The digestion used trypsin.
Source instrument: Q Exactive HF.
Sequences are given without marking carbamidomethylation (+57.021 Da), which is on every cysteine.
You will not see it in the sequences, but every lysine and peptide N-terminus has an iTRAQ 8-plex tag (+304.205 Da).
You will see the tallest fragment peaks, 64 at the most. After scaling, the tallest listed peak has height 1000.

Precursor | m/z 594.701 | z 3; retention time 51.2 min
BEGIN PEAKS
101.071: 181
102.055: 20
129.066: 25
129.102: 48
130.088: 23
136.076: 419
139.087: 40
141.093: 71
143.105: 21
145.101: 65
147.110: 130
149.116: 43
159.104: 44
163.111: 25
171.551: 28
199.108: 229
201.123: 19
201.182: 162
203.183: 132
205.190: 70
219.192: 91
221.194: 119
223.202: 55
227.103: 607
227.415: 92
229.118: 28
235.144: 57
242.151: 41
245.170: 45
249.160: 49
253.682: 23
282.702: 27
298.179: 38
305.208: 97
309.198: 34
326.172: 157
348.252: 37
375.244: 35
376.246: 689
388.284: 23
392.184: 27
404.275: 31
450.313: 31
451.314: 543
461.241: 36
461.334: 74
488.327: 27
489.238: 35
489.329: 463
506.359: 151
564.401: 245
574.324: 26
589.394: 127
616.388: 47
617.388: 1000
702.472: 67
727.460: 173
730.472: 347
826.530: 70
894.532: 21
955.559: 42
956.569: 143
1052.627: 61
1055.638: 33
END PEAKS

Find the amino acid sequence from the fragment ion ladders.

The 3+ precursor at m/z 594.701 corresponds to a neutral mass of 1781.081 Da.

We read the y series from the C-terminus, starting from water plus a proton (19.018):
y1 451.314: +432.296 = K(+304.21)
y2 564.401: +113.087 = L/I
y3 727.460: +163.059 = Y
y4 826.530: +99.070 = V
y5 955.559: +129.029 = E
y6 1052.627: +97.068 = P
Going from the last y ion to the whole peptide (MH+): 729.46 = a gap, left open

b-ion series, N-terminus onward, starting at 1.007 (a proton):
b1 376.246: +375.239 = A with the terminal +304.21
b2 489.329: +113.083 = L/I
b3 617.388: +128.059 = Q
b4 730.472: +113.084 = L/I
b6 956.569: +226.097 = a gap that may be E + P (this step gives no order)
b7 1055.638: +99.069 = V
MH+ less water exceeds the last b ion by 708.44, corresponding to a gap, left open

The matched peptide reads ALQIPEVYLK and has a calculated mass of 1781.091 Da. The ladders do not distinguish L from I.

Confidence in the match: high, 99%
Peak assignments: b3+ at 617.39, b1+ at 376.25, int(PE) at 227.10, y1+ at 451.31, b2+ at 489.33, immonium Y at 136.08, b4+ at 730.47, y2+ at 564.40, int(PE-CO) at 199.11, immonium Q at 101.07, y3+ at 727.46, int(PEV) at 326.17, b6+ at 956.57, a3+ at 589.39, intact tag at 305.21, a2+ at 461.33, y4+ at 826.53, a4+ at 702.47, y6+ at 1052.63, y5+ at 955.56, int(LQ) at 242.15, a1+ at 348.25, b7+ at 1055.64, int(EV) at 229.12, y2++ at 282.70, immonium E at 102.06, int(EV-CO) at 201.12